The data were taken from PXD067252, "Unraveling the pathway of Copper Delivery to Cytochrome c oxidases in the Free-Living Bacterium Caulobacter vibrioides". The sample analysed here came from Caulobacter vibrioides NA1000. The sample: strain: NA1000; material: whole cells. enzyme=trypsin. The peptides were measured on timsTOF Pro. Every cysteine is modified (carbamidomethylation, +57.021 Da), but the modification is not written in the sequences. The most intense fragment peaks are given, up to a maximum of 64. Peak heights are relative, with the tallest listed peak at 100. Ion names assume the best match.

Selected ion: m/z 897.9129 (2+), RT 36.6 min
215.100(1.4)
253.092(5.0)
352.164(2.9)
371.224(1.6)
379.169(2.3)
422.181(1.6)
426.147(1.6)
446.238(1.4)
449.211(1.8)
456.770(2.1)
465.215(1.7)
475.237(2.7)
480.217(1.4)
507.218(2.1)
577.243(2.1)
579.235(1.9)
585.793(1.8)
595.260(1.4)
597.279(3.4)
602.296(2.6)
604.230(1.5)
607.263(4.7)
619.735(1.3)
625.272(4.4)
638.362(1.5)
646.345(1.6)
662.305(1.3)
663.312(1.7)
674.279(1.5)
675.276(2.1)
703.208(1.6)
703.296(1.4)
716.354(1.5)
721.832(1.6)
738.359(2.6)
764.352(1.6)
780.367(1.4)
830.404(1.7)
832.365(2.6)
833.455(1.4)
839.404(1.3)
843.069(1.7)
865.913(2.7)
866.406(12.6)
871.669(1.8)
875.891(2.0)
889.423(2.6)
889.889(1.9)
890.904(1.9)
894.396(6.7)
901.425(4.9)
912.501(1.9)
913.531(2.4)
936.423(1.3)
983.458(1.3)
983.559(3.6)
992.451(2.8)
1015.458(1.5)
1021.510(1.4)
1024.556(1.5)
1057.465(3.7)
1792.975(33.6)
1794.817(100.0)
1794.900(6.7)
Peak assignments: 465.22 -> y5+, 780.37 -> y8+, 894.40 -> y9+, 1057.47 -> y10+, 253.09 -> b2+, 352.16 -> b3+, 625.27 -> b5+, 738.36 -> b6+, 901.43 -> b7+, 1015.46 -> b8+, 830.40 -> y9-CH4SO+, 607.26 -> b5-H2O+, 597.28 -> a5+, 865.91 -> prec-CH4SO++, 1794.82 -> prec+
Best hit: HDVSWLYNSLDGM(ox)GGK (confidence 0.90)
Modifications: oxidation on M13
Chemical formula: C78H115N21O26S
Theoretical neutral mass: 1793.8043 Da
Precursor error: +3.9 ppm
Explained intensity: 52%
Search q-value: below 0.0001
Taxon: Caulobacter vibrioides
Observed mass: 1793.811 Da
Order not shown by the fragments: H1-D2, S4-W5, S9-D11, G12-K16